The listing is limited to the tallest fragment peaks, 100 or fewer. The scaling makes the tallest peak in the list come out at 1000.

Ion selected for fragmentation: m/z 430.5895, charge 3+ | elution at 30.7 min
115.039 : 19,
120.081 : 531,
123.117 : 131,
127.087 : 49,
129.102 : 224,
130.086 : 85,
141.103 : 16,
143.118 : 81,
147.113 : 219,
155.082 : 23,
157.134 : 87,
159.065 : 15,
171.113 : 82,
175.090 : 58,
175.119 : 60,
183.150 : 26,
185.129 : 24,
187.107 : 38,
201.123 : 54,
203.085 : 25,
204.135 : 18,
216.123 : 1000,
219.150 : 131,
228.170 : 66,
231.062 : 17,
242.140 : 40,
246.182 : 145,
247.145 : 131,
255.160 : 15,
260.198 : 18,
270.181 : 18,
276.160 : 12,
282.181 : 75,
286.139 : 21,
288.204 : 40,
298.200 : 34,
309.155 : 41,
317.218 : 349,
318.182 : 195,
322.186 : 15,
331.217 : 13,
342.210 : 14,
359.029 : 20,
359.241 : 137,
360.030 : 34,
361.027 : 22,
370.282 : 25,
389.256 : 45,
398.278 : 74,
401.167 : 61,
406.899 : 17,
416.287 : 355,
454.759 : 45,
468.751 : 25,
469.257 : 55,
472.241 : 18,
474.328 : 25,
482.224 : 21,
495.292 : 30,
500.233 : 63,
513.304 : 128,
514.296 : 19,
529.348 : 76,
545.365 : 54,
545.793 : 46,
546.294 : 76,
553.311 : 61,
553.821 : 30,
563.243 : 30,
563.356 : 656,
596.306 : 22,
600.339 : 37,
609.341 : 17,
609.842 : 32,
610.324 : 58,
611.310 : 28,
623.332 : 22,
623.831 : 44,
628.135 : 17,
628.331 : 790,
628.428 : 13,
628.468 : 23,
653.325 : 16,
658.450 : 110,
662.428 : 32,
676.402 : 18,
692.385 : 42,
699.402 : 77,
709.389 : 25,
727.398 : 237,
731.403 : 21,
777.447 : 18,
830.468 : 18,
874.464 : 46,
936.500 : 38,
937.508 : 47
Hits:
1) KVGLDDVFVAVK 99%
Modifications: none; Monoisotopic mass: 1288.7391 Da; Share of listed intensity explained: 60%; Cleavages seen: 9 of 11; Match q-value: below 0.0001; Source protein: UDP-N-acetylmuramoyl-L-alanyl-D-glutamate--2,6-diaminopimelate ligase (murE, F0RDS9); Taxon: Cellulophaga lytica
Fragment ions: 147.11 -> y1, 246.18 -> y2, 317.22 -> y3, 416.29 -> y4, 563.36 -> y5, 282.18 -> y5^2+, 662.43 -> y6, 777.45 -> y7, 228.17 -> b2, 398.28 -> b4, 513.30 -> b5, 628.33 -> b6, 727.40 -> b7, 874.46 -> b8, 129.10 -> y1-H2O, 130.09 -> y1-NH3, 495.29 -> b5-H2O, 610.32 -> b6-H2O, 611.31 -> b6-NH3, 709.39 -> b7-H2O, 370.28 -> a4, 600.34 -> a6, 699.40 -> a7, 143.12 -> int(GL-CO), 171.11 -> int(GL), 219.15 -> int(VF-CO), 231.06 -> int(DD), 247.15 -> int(VF), 270.18 -> int(VGL), 286.14 -> int(GLD), 318.18 -> int(FVA), 401.17 -> int(GLDD), 120.08 -> imm. F
Likely interfering peptide: DLLGRHPFPGPGLAIR/4 at m/z 429.75, with 175.12 -> y1, 288.20 -> y2, 359.24 -> y3, 529.35 -> y5, 692.39 -> b6, 936.50 -> b8

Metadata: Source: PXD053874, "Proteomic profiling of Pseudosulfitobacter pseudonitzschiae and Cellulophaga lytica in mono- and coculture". The study covers Cellulophaga lytica and Pseudosulfitobacter pseudonitzschiae. Protease for the digest: trypsin. Instrument: Orbitrap Exploris 480; fragmentation: HCD.